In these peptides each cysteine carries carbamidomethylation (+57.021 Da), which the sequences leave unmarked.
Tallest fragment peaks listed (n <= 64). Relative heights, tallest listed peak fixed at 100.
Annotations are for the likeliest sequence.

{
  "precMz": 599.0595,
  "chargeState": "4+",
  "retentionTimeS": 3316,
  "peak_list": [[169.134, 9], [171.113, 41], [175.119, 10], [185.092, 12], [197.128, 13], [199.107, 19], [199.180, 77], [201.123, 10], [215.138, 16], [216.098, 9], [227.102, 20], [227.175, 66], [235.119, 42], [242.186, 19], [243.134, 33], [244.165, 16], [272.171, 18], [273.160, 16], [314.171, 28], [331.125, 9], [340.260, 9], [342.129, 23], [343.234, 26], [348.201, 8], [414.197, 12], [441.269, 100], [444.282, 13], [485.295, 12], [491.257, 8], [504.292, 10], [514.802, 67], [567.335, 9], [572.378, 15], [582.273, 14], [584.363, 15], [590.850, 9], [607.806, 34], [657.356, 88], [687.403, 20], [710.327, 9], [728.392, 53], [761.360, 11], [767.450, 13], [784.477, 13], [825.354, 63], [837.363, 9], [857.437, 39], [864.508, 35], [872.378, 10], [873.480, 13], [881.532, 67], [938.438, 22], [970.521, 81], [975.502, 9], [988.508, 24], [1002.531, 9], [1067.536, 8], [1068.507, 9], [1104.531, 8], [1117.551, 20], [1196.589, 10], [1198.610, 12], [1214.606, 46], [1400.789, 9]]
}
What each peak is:
343.23 → y3
444.28 → y4
572.38 → y5
687.40 → y6
873.48 → y7
988.51 → y8
1117.55 → y9
1214.61 → y10
607.81 → y10^2
242.19 → b2
1196.59 → y10-H2O
1002.53 → b9-CH4SO
Best hit: LKPHLM(+15.99)SQDIPEDWDKTPVK (90%)
Mods: oxidation on M6
Calculated monoisotopic mass: 2392.2097 Da
Mass error: -0.3 ppm
Matched intensity: 16%
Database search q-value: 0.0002
Measured neutral mass: 2392.209 Da
Residues whose order the peaks leave open: L1-K2, P3-I10, P18-K20

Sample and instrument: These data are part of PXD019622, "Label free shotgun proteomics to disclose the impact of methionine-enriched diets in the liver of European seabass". Species of origin: Dicentrarchus labrax. Experimental condition: material: liver; time: 85 days of feeding. The protein sample was treated with trypsin for digestion. What were the spectra measured on? Q Exactive.